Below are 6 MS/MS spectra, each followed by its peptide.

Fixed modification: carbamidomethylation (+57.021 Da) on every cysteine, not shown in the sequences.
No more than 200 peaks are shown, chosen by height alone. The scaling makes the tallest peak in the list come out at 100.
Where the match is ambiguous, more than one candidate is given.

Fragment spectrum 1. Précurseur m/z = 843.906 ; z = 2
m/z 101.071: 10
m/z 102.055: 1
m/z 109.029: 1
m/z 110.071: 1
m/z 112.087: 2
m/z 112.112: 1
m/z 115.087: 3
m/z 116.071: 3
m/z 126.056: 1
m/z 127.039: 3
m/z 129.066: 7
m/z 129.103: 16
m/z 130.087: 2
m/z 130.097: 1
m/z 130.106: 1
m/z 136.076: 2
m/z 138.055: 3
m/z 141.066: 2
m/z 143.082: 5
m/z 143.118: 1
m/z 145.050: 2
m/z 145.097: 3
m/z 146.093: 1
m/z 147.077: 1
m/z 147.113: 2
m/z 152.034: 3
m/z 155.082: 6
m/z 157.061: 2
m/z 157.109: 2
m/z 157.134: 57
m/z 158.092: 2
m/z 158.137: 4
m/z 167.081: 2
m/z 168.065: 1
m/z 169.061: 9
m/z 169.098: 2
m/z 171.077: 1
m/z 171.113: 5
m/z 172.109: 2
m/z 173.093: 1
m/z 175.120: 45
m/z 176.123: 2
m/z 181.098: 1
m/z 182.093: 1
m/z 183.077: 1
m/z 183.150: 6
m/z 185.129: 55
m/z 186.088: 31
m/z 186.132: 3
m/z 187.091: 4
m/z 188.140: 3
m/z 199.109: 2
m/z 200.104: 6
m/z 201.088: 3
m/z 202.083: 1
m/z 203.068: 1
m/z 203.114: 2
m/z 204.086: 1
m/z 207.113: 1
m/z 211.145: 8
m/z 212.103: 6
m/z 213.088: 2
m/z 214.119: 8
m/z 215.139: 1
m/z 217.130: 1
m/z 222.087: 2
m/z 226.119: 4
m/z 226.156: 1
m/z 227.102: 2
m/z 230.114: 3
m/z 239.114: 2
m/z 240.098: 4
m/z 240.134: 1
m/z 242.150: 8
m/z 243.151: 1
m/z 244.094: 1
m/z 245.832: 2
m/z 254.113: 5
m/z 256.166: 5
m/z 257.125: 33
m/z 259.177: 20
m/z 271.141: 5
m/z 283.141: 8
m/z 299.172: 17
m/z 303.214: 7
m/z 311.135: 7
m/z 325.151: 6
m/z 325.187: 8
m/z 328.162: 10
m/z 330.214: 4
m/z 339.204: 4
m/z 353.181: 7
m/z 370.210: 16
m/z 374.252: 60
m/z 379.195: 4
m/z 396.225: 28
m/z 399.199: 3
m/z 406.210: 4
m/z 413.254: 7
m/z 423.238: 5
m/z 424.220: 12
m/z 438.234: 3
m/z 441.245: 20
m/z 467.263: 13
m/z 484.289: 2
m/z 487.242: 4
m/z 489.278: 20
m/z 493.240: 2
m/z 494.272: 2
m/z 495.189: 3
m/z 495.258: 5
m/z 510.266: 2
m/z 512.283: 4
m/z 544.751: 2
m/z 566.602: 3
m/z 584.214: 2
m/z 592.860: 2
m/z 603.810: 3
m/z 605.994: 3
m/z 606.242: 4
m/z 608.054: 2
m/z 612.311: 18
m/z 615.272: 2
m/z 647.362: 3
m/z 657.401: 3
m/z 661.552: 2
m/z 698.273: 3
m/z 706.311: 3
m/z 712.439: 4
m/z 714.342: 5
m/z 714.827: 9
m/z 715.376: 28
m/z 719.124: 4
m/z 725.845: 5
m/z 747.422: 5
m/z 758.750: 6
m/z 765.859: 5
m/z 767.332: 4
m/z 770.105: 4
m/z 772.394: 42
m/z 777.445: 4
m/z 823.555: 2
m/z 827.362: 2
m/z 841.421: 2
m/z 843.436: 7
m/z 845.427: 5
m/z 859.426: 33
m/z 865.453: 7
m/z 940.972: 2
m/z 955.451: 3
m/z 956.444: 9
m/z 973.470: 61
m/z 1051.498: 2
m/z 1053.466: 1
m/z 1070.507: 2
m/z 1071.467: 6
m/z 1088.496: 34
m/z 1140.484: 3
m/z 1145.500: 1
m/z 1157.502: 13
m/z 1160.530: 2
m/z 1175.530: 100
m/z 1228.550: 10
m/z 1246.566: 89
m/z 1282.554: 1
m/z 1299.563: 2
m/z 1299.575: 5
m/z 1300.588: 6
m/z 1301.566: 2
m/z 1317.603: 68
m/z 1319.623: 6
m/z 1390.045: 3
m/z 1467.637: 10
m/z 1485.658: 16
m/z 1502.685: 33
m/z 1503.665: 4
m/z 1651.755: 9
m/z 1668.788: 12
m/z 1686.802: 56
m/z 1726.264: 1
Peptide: ALGQAASDNSGPEDAKR (0.99)
Formula: C67H111N23O28
Peak annotations: imm(Q) at 101.071, imm(E) at 102.055, imm(R-NH3) at 112.087, int AA-CO at 115.087, int AA at 143.082, int LG-CO at 143.118, int GP at 155.082, y1-H2O+ at 157.109, a2+ at 157.134, y1-NH3+ at 158.092, a2+ M+1 at 158.137, int LG at 171.113, int QA-CO at 172.109, y1+ at 175.120, y1+ M+1 at 176.123, b2+ at 185.129, int GQ at 186.088, b2+ M+1 at 186.132, int GQ M+1 at 187.091, int PE-CO at 199.109, int QA at 200.104, int NS at 202.083, int SD at 203.068, int AAS-H2O at 212.103, int PE at 227.102, int AAS at 230.114, b3+ at 242.150, int GQA at 257.125, int QAA at 271.141, int LGQ at 299.172, y2+ at 303.214, int GQAA at 328.162, b4-NH3+ at 353.181, b4+ at 370.210, y3+ at 374.252, a5+ at 413.254, b5-H2O+ at 423.238, b5-NH3+ at 424.220, b5+ at 441.245, a6+ at 484.289, y9++ at 487.242, y4+ at 489.278, b6-H2O+ at 494.272, b6-NH3+ at 495.258, b6+ at 512.283, y10++ at 544.751, y12-NH3++ at 615.272, b8+ at 714.342, y14-NH3++ at 714.827, y6+ at 715.376, y7+ at 772.394, y8-H2O+ at 841.421, y8+ at 859.426, y9-NH3+ at 956.444, y9+ at 973.470, y10-NH3+ at 1071.467, y10+ at 1088.496, y11+ at 1175.530, y12-H2O+ at 1228.550, y12+ at 1246.566, y13-NH3+ at 1300.588, y13+ at 1317.603, y15-NH3+ at 1485.658, y15+ at 1502.685, precursor+ at 1686.802

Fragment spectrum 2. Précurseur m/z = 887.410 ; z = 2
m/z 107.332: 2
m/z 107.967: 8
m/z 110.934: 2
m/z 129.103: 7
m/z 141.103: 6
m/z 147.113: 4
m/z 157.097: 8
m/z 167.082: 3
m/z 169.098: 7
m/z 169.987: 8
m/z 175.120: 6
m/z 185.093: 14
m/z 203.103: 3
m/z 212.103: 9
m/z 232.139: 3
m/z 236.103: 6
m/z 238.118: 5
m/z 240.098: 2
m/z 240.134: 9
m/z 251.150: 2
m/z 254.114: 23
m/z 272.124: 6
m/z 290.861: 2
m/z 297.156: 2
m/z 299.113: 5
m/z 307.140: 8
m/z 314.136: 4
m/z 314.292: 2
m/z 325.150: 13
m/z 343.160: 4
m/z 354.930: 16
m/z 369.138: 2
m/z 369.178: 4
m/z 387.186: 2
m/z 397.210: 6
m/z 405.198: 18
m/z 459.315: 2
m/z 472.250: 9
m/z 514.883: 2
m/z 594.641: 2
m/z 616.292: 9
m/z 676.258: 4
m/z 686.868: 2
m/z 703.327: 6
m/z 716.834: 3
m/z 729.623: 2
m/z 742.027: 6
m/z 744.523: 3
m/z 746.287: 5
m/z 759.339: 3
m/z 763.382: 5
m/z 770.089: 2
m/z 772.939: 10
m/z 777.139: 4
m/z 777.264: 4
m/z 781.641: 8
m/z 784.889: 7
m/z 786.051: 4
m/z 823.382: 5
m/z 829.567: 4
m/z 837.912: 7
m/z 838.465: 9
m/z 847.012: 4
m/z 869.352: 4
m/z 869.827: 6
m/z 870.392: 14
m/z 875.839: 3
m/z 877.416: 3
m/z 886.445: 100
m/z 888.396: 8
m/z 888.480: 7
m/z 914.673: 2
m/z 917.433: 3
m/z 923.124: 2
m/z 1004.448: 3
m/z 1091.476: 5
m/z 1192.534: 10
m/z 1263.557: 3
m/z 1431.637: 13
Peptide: SPSAPAATSSASSSTSSYK (0.99)
Formula: C72H116N20O32
Peak annotations: y1-H2O+ at 129.103, y1+ at 147.113, a2+ at 157.097, b2-H2O+ at 167.082, b2+ at 185.093, int APA at 240.134, b3-H2O+ at 254.114, b3+ at 272.124, b4-H2O+ at 325.150, b4+ at 343.160, y3+ at 397.210, y7+ at 759.339, y9+ at 917.433, y10+ at 1004.448, y11+ at 1091.476, y12+ at 1192.534, y13+ at 1263.557, y15+ at 1431.637

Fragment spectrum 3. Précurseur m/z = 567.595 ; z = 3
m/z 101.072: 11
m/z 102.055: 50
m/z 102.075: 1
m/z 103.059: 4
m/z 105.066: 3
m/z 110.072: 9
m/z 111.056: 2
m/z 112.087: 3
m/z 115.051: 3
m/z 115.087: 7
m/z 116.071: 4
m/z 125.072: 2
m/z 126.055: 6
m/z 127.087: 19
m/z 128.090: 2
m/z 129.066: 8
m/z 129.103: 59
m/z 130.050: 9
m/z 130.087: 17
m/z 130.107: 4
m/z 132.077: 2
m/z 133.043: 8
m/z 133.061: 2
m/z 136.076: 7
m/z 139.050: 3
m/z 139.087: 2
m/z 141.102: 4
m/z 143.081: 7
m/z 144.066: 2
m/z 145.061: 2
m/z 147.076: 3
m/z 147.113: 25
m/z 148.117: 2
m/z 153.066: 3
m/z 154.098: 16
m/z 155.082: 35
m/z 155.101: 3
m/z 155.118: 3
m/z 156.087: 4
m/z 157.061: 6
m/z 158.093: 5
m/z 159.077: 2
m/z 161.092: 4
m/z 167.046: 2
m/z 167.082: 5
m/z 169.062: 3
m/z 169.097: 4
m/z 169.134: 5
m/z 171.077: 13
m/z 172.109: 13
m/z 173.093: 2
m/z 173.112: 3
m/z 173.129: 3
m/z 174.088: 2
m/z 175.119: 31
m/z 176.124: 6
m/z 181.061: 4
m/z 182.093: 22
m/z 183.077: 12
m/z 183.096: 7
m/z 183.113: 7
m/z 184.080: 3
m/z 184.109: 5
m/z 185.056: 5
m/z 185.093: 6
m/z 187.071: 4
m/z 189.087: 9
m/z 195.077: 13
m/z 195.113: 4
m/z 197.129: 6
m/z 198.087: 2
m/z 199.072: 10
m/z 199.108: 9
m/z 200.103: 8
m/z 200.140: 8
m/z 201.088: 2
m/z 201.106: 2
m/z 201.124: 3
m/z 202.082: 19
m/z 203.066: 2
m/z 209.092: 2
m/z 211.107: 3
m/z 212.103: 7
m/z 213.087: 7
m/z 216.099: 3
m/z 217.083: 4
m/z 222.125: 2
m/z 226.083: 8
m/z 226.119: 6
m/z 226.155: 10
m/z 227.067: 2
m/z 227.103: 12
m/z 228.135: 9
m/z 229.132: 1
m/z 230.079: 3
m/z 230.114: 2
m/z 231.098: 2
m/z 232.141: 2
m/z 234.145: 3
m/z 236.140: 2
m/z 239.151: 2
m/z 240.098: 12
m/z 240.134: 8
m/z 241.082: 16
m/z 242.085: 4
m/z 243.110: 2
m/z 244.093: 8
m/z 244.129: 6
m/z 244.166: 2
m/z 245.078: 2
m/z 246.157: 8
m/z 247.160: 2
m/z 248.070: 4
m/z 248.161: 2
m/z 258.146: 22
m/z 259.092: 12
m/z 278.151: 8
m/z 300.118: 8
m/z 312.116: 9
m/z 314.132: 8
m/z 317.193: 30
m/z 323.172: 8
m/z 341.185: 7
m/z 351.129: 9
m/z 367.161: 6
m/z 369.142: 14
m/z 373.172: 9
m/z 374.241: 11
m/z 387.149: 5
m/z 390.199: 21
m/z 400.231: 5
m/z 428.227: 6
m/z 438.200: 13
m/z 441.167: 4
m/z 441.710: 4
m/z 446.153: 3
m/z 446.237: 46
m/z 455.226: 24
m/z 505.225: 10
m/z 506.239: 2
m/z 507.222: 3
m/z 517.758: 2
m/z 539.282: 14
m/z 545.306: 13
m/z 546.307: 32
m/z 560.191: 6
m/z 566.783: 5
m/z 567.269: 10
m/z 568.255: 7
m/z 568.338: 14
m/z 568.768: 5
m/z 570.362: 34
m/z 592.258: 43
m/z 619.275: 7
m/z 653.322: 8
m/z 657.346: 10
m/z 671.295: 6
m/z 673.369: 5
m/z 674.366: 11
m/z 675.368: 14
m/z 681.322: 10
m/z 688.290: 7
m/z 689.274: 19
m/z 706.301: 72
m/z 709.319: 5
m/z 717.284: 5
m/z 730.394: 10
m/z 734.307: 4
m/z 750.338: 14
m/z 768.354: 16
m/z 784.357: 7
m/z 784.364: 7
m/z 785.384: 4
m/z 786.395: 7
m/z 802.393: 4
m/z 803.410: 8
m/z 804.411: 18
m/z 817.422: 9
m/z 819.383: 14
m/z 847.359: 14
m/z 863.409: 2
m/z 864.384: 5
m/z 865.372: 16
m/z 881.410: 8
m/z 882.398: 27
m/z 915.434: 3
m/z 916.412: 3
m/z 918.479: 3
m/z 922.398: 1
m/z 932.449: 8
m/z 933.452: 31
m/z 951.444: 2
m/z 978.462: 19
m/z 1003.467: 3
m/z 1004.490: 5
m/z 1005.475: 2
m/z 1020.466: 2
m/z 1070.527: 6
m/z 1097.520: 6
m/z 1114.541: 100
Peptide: NPKDPESNINSDNEK (0.99)
Formula: C68H109N21O30
Peak annotations: imm(E) at 102.055, imm(E) M+1 at 103.059, y1-H2O+ at 129.103, y1-NH3+ at 130.087, y1-H2O+ M+1 at 130.107, y1+ at 147.113, y1+ M+1 at 148.117, a2+ at 184.109, b2-NH3+ at 195.077, b2+ at 212.103, y2-H2O+ at 258.146, b3-NH3+ at 323.172, int PKD at 341.185, y3-NH3+ at 373.172, y3+ at 390.199, b4-NH3+ at 438.200, int SDNE at 446.153, b4+ at 455.226, y4+ at 505.225, y5+ at 592.258, a6+ at 653.322, b6+ at 681.322, y6-H2O+ at 688.290, y6-NH3+ at 689.274, y6+ at 706.301, b7-H2O+ at 750.338, b7+ at 768.354, y7+ at 819.383, b8-H2O+ at 864.384, b8-NH3+ at 865.372, b8+ at 882.398, b9-NH3+ at 978.462, y9+ at 1020.466

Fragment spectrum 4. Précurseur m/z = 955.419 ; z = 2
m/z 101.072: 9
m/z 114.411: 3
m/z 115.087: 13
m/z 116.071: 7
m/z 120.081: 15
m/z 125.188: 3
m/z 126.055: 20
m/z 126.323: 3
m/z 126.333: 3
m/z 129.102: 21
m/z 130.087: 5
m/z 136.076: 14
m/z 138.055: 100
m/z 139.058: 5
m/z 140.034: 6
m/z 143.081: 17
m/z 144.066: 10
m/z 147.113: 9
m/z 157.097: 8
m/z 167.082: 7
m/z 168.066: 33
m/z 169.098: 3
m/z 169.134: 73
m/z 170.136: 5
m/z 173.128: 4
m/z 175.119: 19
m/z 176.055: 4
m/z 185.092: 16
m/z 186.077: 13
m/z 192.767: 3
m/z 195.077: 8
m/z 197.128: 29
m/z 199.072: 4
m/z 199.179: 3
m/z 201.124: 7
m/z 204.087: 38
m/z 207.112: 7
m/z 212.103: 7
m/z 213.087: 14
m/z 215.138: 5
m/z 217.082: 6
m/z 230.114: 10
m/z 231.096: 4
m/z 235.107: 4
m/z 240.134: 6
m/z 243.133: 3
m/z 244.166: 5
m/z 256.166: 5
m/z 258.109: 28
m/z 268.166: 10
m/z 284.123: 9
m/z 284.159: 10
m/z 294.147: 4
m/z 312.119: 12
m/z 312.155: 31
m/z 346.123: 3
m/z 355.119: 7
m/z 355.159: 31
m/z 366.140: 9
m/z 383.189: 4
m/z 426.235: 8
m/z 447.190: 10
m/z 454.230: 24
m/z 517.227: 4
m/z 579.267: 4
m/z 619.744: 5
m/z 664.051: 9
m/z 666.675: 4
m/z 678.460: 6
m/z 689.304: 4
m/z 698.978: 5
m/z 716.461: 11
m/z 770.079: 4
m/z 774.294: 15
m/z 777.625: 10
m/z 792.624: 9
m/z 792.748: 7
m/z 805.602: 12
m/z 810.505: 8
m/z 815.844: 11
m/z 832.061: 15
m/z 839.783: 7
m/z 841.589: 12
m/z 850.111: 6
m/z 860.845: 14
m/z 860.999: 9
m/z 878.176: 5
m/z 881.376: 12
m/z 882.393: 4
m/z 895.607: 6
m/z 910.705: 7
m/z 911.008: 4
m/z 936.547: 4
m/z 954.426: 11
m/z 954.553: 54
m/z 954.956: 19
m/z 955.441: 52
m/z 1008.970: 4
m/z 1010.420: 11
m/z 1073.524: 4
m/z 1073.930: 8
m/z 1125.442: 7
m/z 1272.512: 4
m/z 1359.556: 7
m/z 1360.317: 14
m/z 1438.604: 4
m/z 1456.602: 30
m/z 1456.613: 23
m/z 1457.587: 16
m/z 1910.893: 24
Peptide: AADPVPSFDESSQDTSEK (0.99)
Formula: C79H120N20O35
Peak annotations: imm(Q) at 101.072, a2+ at 115.087, imm(F) at 120.081, y1-H2O+ at 129.102, y1-NH3+ at 130.087, b2+ at 143.081, y1+ at 147.113, a3+ at 230.114, b3+ at 258.109, int ADP at 284.123, int VPS at 284.159, int DPV at 312.155, b4+ at 355.159, int ADPV at 383.189, a5+ at 426.235, b5+ at 454.230, y5+ at 579.267, y6-H2O+ at 689.304, y8+ at 881.376, b9-H2O+ at 882.393, y9+ at 1010.420, y10+ at 1125.442, y11+ at 1272.512, y12+ at 1359.556, y13-H2O+ at 1438.604, y13+ at 1456.602

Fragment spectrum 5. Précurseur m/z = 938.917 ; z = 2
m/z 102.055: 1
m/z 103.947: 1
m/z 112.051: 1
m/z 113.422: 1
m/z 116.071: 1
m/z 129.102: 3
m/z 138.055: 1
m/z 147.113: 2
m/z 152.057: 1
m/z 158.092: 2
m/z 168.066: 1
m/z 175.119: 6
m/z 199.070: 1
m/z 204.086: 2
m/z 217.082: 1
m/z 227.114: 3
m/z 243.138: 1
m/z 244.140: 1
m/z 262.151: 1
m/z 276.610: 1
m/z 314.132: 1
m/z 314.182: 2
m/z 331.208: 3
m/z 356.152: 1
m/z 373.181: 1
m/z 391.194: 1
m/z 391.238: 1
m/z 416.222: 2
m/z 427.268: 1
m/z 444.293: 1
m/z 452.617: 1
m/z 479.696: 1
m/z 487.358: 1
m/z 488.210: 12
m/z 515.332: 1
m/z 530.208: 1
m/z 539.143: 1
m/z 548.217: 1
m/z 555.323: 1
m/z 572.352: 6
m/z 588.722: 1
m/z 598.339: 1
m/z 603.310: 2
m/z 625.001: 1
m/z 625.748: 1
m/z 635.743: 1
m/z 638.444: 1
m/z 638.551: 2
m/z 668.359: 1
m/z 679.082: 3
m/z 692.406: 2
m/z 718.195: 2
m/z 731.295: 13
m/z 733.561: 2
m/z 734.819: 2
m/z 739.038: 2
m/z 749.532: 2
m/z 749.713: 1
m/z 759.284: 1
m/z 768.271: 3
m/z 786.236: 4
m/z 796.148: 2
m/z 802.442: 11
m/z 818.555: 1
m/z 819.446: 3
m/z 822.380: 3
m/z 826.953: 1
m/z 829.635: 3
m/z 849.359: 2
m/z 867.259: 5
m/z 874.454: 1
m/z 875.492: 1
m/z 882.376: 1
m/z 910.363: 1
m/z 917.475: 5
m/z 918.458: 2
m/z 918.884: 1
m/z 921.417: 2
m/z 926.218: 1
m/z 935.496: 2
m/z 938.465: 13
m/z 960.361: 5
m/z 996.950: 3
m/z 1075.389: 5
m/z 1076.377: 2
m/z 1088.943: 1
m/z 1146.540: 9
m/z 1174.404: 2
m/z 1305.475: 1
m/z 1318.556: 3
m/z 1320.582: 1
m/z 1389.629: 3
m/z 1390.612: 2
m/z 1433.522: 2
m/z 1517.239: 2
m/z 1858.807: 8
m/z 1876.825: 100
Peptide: SREDAGDNDDTEGAIGVR (0.99)
Formula: C72H117N25O34
Peak annotations: imm(E) at 102.055, y1-NH3+ at 158.092, y1+ at 175.119, b2-NH3+ at 227.114, b2+ at 244.140, y3-NH3+ at 314.182, y3+ at 331.208, b3-NH3+ at 356.152, b3+ at 373.181, y4-NH3+ at 427.268, y4+ at 444.293, b4+ at 488.210, y5+ at 515.332, y6-NH3+ at 555.323, y6+ at 572.352, b11++ at 588.722, b7+ at 731.295, y8+ at 802.442, y9+ at 917.475, b9+ at 960.361, b10+ at 1075.389, y11+ at 1146.540, b12+ at 1305.475, y14+ at 1389.629, precursor+ at 1876.825

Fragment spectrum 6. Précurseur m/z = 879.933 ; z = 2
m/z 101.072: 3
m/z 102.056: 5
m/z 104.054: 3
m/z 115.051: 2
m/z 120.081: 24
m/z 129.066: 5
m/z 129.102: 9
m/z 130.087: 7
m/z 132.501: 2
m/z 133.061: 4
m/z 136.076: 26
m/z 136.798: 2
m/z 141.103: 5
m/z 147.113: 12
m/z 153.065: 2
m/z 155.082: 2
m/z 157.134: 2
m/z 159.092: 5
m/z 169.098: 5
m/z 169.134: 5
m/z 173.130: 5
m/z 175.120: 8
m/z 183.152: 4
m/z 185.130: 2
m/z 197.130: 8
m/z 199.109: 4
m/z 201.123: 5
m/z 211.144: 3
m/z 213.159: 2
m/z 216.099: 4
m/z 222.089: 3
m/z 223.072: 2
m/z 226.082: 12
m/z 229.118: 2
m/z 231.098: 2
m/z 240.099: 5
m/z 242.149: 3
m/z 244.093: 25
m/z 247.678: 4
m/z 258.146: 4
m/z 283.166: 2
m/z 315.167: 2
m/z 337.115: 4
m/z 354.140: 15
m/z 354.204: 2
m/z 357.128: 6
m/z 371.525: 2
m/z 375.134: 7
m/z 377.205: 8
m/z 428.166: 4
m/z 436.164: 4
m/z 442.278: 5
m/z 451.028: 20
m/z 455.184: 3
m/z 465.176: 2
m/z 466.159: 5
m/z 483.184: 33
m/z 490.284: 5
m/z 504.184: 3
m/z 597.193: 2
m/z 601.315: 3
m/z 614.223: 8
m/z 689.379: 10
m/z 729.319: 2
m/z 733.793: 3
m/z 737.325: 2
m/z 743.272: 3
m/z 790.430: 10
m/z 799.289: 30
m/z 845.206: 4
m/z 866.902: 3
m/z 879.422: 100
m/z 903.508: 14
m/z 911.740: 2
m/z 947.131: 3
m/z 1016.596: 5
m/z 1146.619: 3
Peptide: [-17.0265]-QQNEMEILTAQLTEK (0.99)
Formula: C74H123N19O28S
Peak annotations: imm(Q) at 101.072, imm(E) at 102.056, imm(M) at 104.054, y1-H2O+ at 129.102, y1-NH3+ at 130.087, y1+ at 147.113, b2-H2O+ at 222.089, b2-NH3+ at 223.072, b2+ at 240.099, y2-H2O+ at 258.146, b3-NH3+ at 337.115, b3+ at 354.140, int NEM at 375.134, y3+ at 377.205, b4-H2O+ at 465.176, b4-NH3+ at 466.159, b4+ at 483.184, y4+ at 490.284, b5-NH3+ at 597.193, y5-NH3+ at 601.315, b5+ at 614.223, y6+ at 689.379, b6+ at 743.272, y7+ at 790.430, y8+ at 903.508, y9+ at 1016.596

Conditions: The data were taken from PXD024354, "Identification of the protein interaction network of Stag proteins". Taxonomy: Homo sapiens. Protease used: trypsin. The mass spectrometer was Q Exactive. Multiply charged fragments may be listed at their singly charged m/z, since the data were charge-deconvoluted.